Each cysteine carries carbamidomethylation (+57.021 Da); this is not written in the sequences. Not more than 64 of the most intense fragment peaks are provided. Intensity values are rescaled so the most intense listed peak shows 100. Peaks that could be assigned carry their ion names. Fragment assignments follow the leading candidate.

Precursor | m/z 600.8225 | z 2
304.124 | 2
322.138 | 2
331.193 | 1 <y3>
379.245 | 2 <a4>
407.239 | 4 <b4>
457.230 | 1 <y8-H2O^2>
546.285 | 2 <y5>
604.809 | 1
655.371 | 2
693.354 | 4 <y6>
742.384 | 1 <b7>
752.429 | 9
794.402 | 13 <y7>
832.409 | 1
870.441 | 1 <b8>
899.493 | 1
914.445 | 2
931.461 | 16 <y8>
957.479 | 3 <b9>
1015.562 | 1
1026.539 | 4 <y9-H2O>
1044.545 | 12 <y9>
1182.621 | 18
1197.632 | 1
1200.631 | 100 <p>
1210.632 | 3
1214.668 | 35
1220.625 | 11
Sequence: GVLHTFSQSPK
Est. probability: 99%
Calculated mass: 1199.6299 Da; Error: +0.5 ppm; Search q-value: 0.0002; Species: Mus musculus; Observed mass: 1199.630 Da; Order taken from the database: G1-V2, P10-K11

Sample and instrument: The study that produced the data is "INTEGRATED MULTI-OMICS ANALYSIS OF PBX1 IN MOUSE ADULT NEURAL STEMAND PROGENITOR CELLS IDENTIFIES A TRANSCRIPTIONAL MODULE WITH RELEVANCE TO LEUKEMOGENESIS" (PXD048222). In terms of species, the sample is from Mus musculus. Enzyme: trypsin. These spectra were measured on timsTOF Pro 2. Where isotope peaks gave a fragment's charge, it was converted to its singly charged m/z.